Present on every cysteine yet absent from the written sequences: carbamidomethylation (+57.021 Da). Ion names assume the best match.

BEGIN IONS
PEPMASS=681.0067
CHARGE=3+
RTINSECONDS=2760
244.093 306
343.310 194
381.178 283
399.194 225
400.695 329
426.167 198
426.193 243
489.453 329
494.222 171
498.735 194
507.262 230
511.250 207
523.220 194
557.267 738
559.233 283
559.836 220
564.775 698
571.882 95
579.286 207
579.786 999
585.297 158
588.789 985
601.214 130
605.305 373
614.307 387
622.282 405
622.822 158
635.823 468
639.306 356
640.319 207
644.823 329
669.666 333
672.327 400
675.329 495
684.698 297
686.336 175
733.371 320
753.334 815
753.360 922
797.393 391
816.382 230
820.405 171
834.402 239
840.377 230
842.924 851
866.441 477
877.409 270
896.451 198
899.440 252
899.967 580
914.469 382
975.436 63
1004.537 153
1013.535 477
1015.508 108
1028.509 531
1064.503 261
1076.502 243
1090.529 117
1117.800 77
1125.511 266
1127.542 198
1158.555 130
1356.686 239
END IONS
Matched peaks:
  511.25 y4
  639.31 y5 +Q
  753.36 y6 +N
  866.44 y7 +I
  507.26 y8^2 +F
  1127.54 y9 +N
  842.92 y14^2
  244.09 b2 +EN
  559.23 b5 +LSD
  914.47 b8 +KQV
  1028.51 b9 +N
  644.82 b11^2 +FI
  494.22 y4-NH3
  622.28 y5-NH3
  498.74 y8-NH3^2
  605.31 y10-NH3^2
  733.37 y12-NH3^2
  834.40 y14-NH3^2
  426.19 b4-H2O
  797.39 b7-H2O
  399.19 b7-H2O^2
  896.45 b8-H2O
  1158.56 b10-NH3
  579.29 b10-H2O^2
  579.79 b10-NH3^2
  635.82 b11-H2O^2
  675.33 prec-NH3^3
Best match: ENLSDKQVNFINQNSYK (prob. 0.99)
Bond coverage: 9 of 16 | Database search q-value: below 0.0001 | Protein: Alpha-glycosyltransferase-like protein Glycosyltransferase family 4 (Fjoh_0338, A5FN53) | Residues: 45-61 | Organism: Flavobacterium johnsoniae | Order not shown by the fragments: E1-N2, S4-D5, K6-V8, N14-K17

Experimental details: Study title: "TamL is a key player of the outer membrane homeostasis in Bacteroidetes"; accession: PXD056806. The sample was obtained from Flavobacterium johnsoniae. Recorded for this sample: medium: CYE medium. Proteolysis: trypsin. Which instrument? timsTOF Pro.